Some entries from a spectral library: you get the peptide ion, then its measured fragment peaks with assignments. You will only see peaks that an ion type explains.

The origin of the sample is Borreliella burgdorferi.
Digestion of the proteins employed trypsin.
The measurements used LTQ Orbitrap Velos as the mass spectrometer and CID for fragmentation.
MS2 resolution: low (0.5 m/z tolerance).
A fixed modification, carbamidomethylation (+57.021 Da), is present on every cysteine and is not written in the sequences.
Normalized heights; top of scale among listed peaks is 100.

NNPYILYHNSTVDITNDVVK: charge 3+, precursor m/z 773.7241
574.38 5 y5
675.49 13 y6
676.45 3 y6 M+1
698.30 10 b6-NH3
700.03 17 b12-H2O 2+
708.77 9 b12 2+
715.47 3 b6
716.42 2 b6 M+1
721.41 3 y13 2+
788.53 5 y7
789.58 2 y7 M+1
859.69 12 y15 2+
903.46 21 y8
904.54 8 y8 M+1
1002.52 8 y9
1003.57 3 y9 M+1
1037.37 10 b18 2+ or y18-H2O 2+
1046.30 100 y18 2+
1087.24 14 b19 2+
Confidence: 0.99

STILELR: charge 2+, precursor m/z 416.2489
161.12 4 a2
189.10 13 b2
288.30 12 y2
302.13 7 b3
322.29 16 y5 2+
407.32 100 prec-H2O 2+
530.30 44 y4
531.38 3 y4 M+1
643.42 54 y5
644.45 5 y5 M+1
Confidence: 0.90

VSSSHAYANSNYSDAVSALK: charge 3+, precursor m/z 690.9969
418.44 17 y4
517.47 10 y5
559.77 14 b11 2+
588.52 11 y6
589.50 4 y6 M+1
641.34 43 b12 2+
703.48 30 y7
704.49 12 y7 M+1
732.34 11 b7
790.46 100 y8
791.52 34 y8 M+1
803.49 8 b8
804.49 5 b8 M+1
827.62 13 b16 2+
917.40 14 b9
918.52 5 b9 M+1
953.60 28 y9
954.57 21 y9 M+1
963.13 15 b19 2+
1004.50 6 b10
1118.46 7 b11
Confidence: 0.99

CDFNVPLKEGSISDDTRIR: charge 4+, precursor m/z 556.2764
520.26 37 b4-NH3
537.26 100 b4
650.02 73 y17 3+
688.37 28 y18 3+
Confidence: 0.98

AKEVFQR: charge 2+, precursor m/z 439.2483
175.16 3 y1
183.19 2 b2-NH3
200.16 17 b2
303.33 4 y2
329.33 11 b3
403.94 20 y6 2+
428.27 8 b4
430.57 28 prec-H2O 2+
450.33 26 y3
451.34 5 y3 M+1
549.30 35 y4
550.32 8 y4 M+1
575.32 2 b5
660.38 4 y5-H2O
675.42 11 a6
678.36 100 y5
679.37 30 y5 M+1
703.40 3 b6
Confidence: 0.99

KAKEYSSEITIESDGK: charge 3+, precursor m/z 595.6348
204.20 7 y2
406.25 20 y4
439.32 7 b4-H2O
462.46 16 b8 2+
496.53 15 y9 2+
509.93 38 b9-H2O 2+
518.83 65 b9 2+
535.23 59 y5
536.29 11 y5 M+1
569.42 36 b10 2+
589.72 69 prec-H2O 3+
648.45 54 y6
649.44 12 y6 M+1
681.53 7 b12-H2O 2+
731.39 7 y7-H2O
749.37 100 y7
750.42 33 y7 M+1
782.56 13 b14-H2O 2+
791.35 25 b14 2+
829.19 32 y15 2+
862.48 22 y8
863.40 15 y8 M+1
923.49 16 b8
924.45 8 b8 M+1
1036.56 10 b9
Confidence: 0.99